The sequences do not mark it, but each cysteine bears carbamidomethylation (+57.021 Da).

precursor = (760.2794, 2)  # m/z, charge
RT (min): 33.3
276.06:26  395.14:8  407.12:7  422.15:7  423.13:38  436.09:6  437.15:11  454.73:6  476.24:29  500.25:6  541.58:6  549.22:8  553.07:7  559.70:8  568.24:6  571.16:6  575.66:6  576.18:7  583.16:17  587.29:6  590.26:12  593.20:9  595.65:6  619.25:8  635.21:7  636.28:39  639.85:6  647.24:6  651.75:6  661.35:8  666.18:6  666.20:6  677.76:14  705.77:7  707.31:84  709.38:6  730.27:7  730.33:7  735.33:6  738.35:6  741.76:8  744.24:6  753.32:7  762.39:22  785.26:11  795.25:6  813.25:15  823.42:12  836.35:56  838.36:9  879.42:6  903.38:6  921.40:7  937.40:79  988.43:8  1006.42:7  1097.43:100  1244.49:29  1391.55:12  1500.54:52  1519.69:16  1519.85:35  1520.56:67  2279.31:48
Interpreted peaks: b2 = 276.06, b3 = 423.13, y4 = 476.24, y9++ = 549.22, b4 = 583.16, y5-NH3 = 619.25, y5 = 636.28, b5-H2O = 666.20, y6 = 707.31, a6 = 785.26, b6-H2O = 795.25, b6 = 813.25, y7 = 836.35, y8 = 937.40, y9 = 1097.43, y10 = 1244.49
Call: CDFCTEACSVDR
P(correct): 0.99
Lower-ranked matches: none in contention
Chemical formula: C58H90N18O24S3 | Calculated monoisotopic mass: 1518.5537 Da | Mass error: -6.2 ppm | Explained intensity: 50% | Protein match: Tumor necrosis factor receptor superfamily member 21 isoform X1 (LOC106565937, A0A1S3LDS4) | Residues: 62-73 | Measured neutral mass: 1518.544 Da | Residues the ladder does not order: C1-D2, S9-R12

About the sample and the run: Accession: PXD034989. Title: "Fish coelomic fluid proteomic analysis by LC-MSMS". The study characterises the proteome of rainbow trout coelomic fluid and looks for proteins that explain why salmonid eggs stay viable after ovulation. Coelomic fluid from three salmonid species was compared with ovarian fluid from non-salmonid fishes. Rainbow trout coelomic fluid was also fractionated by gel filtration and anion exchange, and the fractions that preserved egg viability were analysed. Protease for the digest: trypsin. MS/MS acquired on timsTOF Pro.